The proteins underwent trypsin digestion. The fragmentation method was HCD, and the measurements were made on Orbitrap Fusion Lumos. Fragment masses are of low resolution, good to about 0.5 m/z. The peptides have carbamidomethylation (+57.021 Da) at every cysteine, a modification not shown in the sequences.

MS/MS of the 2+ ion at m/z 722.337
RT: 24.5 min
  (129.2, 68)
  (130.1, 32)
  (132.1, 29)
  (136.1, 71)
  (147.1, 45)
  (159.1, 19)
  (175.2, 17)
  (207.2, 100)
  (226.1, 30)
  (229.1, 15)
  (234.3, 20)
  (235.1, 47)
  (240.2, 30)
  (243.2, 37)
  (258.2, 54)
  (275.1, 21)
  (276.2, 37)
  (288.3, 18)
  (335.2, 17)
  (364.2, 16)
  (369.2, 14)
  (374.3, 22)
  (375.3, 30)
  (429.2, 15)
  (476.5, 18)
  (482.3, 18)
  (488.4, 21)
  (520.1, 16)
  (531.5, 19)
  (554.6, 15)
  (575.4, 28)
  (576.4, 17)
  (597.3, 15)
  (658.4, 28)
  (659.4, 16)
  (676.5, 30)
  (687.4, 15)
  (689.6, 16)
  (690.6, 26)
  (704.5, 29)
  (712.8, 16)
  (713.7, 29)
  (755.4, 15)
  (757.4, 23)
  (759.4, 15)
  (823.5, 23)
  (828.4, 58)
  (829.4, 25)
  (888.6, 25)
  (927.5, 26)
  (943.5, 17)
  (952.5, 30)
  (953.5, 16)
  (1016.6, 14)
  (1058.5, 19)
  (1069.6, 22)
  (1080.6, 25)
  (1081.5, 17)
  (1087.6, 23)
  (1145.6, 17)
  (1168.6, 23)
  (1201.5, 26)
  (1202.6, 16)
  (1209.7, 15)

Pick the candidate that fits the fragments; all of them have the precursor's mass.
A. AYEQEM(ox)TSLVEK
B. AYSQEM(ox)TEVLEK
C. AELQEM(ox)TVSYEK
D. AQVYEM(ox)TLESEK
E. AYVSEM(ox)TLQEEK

The answer is A, AYEQEM(ox)TSLVEK. Matched ions (b and y): 15 for A, 6 for B, 4 for C, 6 for D and 6 for E.

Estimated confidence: almost certain
Annotated peaks: 129.2 -> y1-H2O | 136.1 -> Imm-Y | 147.1 -> y1 | 207.2 -> a2 | 235.1 -> b2 | 258.2 -> y2-H2O | 276.2 -> y2 | 364.2 -> b3 | 375.3 -> y3 | 488.4 -> y4 | 575.4 -> y5 | 676.5 -> y6 | 823.5 -> y7 | 952.5 -> y8 | 953.5 -> y8 iso1 | 1069.6 -> b9 | 1080.6 -> y9 | 1081.5 -> y9 iso1 | 1168.6 -> b10 | 1209.7 -> y10